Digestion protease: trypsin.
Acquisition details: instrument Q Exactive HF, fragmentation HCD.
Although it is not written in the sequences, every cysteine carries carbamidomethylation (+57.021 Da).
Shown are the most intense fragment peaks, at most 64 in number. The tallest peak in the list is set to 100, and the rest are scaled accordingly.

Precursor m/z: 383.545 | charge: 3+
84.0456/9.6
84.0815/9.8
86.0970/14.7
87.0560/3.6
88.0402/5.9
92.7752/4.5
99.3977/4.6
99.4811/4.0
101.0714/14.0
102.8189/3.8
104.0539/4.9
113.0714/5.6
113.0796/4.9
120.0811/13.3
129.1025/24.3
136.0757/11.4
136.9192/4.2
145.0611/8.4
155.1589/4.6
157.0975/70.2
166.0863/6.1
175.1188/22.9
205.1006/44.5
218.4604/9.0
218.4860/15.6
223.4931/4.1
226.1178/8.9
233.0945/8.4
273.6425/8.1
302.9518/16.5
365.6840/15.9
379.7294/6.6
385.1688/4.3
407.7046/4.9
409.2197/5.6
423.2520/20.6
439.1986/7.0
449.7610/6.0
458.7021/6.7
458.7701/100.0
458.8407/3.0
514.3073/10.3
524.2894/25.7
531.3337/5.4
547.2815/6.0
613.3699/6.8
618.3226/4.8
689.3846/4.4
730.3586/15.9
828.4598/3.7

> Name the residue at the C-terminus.
Residue: arginine (R).

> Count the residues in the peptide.
A total of 10 residues.

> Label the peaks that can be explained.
[(458.7701, "y8^2"), (205.1006, "a2"), (524.2894, "y9^2"), (175.1188, "y1"), (423.2520, "y7^2"), (86.0970, "imm. L/I"), (101.0714, "imm. Q"), (514.3073, "y4-NH3"), (84.0456, "imm. Q-NH3"), (233.0945, "b2"), (613.3699, "y5-NH3"), (379.7294, "y6^2"), (449.7610, "y8-H2O^2"), (531.3337, "y4"), (104.0539, "imm. M"), (828.4598, "y7-NH3")]

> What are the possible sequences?
1) TMASQVSIRR, 99%

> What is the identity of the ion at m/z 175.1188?
m/z 175.1188 = y1; the last residue (R), charge 1+.